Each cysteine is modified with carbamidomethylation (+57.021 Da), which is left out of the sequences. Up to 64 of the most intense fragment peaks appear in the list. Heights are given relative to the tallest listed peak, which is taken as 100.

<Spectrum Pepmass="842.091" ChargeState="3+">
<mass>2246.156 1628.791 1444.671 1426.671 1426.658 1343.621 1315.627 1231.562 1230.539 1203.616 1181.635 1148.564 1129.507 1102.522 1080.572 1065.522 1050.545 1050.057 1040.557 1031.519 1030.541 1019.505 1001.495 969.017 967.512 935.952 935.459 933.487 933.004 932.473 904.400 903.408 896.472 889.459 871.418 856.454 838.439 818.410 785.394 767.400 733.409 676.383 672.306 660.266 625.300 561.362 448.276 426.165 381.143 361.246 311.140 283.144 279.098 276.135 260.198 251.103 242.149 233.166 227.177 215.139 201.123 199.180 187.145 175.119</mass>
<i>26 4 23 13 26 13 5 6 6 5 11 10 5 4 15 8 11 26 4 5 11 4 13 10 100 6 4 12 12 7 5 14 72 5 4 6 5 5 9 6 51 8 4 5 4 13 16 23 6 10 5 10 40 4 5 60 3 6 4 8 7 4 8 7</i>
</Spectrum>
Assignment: DYFYASRPETLTLAYGDISTLK - 99%
Modifications: none
Monoisotopic mass: 2523.2533 Da
Share of listed intensity explained: 74%
Cleavages seen: 16 of 21
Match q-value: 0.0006
Protein match: Polypeptide N-acetylgalactosaminyltransferase (galnt7, Q502M4)
Location: 473-494
Species: Danio rerio
Order taken from the database: D1-Y2, Y4-A5, S6-R7, P8-E9, L21-K22
Assignments:
260.198 → y2 +LK
361.246 → y3 +T
448.276 → y4 +S
561.362 → y5 +I
676.383 → y6 +D
733.409 → y7 +G
896.472 → y8 +Y
967.512 → y9 +A
1080.572 → y10 +L
1181.635 → y11 +T
933.004 → y17^2+
1050.057 → y19^2+ +YA
2246.156 → y20 +F
279.098 → b2 +DY
426.165 → b3 +F
660.266 → b5 +YA
903.408 → b7 +SR
1129.507 → b9 +PE
1230.539 → b10 +T
1343.621 → b11 +L
672.306 → b11^2+
1444.671 → b12 +T
1628.791 → b14 +LA
1426.658 → b12-18
251.103 → a2
1315.627 → a11
187.145 → int TL-28
201.123 → int IS
215.139 → int TL
283.144 → int YF-28
311.140 → int YF

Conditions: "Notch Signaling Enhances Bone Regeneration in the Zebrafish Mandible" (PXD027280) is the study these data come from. Organism of origin: Danio rerio. Sample details: material: regenerating mandible tissue. Cleavage enzyme: trypsin. Mass spectrometer used: Q Exactive HF. Processing: isotope clusters collapsed and converted to charge 1; other peaks left as measured.